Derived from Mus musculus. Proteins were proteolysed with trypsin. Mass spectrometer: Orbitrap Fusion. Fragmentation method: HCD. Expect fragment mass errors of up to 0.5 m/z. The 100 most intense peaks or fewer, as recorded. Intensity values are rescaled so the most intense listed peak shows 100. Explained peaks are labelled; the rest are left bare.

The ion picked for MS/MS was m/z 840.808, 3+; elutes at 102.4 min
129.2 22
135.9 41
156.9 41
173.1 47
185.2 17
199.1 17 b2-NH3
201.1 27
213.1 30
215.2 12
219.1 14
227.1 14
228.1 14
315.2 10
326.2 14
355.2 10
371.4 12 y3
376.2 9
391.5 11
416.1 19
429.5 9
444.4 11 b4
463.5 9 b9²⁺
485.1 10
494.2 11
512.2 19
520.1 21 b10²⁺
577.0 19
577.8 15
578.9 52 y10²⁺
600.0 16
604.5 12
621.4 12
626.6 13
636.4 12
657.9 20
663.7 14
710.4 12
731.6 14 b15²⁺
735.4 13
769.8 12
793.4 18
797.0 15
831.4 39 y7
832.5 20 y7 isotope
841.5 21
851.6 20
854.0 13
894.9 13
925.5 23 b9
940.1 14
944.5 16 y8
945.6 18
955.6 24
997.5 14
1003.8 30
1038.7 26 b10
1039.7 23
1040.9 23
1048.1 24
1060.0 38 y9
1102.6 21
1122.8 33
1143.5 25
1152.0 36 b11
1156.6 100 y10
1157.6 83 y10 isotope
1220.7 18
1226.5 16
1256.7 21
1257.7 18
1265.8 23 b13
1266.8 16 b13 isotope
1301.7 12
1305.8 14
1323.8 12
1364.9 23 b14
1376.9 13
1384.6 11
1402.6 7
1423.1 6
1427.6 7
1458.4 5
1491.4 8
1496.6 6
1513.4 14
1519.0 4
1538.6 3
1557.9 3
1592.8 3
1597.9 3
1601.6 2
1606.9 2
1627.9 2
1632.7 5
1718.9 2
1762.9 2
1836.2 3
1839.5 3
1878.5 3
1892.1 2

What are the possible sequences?
KSLDLTGPLLLGGVPDLPESFPVR (99%)

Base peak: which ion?
The annotation at m/z 1156.6 is y10, which stands for the last 10 residues (PDLPESFPVR), charge 1+.

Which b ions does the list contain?
b4, b9, b10, b11, b13, b14 and b15.

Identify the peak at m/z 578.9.
The peak at m/z 578.9 belongs to y10²⁺, i.e. the last 10 residues (PDLPESFPVR), charge 2+.

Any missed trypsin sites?
1, C-terminal to K1.